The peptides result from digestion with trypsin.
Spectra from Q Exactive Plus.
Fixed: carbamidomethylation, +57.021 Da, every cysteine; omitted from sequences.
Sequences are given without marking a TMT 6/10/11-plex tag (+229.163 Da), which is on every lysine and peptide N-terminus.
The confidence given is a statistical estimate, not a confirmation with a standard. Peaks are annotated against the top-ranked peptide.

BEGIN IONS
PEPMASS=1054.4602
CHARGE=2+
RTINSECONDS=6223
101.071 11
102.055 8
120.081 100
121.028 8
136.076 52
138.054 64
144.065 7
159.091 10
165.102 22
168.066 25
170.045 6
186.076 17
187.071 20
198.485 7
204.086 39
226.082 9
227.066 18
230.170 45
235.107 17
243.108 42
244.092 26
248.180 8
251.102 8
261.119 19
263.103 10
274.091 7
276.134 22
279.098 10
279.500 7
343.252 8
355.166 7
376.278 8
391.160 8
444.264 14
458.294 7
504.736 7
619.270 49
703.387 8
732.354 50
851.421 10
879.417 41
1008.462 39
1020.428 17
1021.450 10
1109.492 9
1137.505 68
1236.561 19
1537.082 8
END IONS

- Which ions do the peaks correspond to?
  {"immonium Q": 101.071, "immonium E": 102.055, "immonium F": 120.081, "immonium Y": 136.076, "int GE": 187.071, "cleaved tag": 230.170, "int DF-CO": 235.107, "y2-H2O+": 243.108, "y2-NH3+": 244.092, "int YD-CO": 251.102, "y2+": 261.119, "int DF": 263.103, "int FQ": 276.134, "int YD": 279.098, "y3-NH3+": 391.160, "b3+": 619.270, "b4+": 732.354, "a5+": 851.421, "b5+": 879.417, "b6+": 1008.462, "b7+": 1137.505, "b8+": 1236.561}

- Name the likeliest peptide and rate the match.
  NCDLFEEVGEYDFQN, almost certain, 99%

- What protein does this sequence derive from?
  Albumin (ALB, P35747), residues 414 to 428.

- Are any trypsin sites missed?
  No site was missed.

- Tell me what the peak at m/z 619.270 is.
  The peak at m/z 619.270 comes from b3+, that is, the first 3 residues (NCD), charge 1+.

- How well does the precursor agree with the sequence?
  Expected m/z 1054.4594; deviation +0.7 ppm.